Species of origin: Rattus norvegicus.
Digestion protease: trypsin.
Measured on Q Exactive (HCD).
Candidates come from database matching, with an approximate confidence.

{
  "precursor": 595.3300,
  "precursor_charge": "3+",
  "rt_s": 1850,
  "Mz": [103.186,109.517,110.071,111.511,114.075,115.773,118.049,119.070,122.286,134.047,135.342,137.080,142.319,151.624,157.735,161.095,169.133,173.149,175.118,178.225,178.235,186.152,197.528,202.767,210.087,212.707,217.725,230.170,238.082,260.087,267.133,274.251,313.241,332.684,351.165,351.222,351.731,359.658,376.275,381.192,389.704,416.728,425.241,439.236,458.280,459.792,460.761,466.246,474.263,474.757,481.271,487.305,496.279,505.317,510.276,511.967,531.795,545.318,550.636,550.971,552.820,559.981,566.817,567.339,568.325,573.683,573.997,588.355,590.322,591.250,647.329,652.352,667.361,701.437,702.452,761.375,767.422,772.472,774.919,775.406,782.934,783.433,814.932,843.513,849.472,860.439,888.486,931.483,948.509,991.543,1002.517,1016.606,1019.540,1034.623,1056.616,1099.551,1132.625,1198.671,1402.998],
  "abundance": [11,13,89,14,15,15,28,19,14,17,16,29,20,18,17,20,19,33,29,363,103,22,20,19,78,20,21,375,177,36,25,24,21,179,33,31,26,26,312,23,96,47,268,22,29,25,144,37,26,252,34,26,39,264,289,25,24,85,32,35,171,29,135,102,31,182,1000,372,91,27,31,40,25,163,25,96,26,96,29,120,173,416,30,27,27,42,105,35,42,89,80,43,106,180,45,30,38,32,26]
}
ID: (tmt)-YRDNVAALM(ox)EK(tmt)
Match probability: 99%
Other contenders: none
Molecular formula: C72[13C]8H132N18[15N]2O23S | Calculated monoisotopic mass: 1782.9704 Da | Error: -1.2 ppm | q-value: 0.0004 | Neutral mass: 1782.968 Da | Residues the ladder does not order: Y1-D3
Peak identities: 376.275 -> y1, 505.317 -> y2, 652.352 -> y3, 332.684 -> b3++, 389.704 -> b4++, 439.236 -> b5++, 948.509 -> b6, 474.757 -> b6++, 1019.540 -> b7, 510.276 -> b7++, 1132.625 -> b8, 566.817 -> b8++, 487.305 -> y2-H2O, 588.355 -> y3-CH4SO, 701.437 -> y4-CH4SO, 772.472 -> y5-CH4SO, 843.513 -> y6-CH4SO, 1056.616 -> y8-CH4SO, 647.329 -> b3-NH3, 761.375 -> b4-NH3, 381.192 -> b4-NH3++, 860.439 -> b5-NH3, 931.483 -> b6-NH3, 466.246 -> b6-NH3++, 1002.517 -> b7-NH3, 991.543 -> a7, 573.997 -> precursor-CH4SO+++, 230.170 -> cleaved tag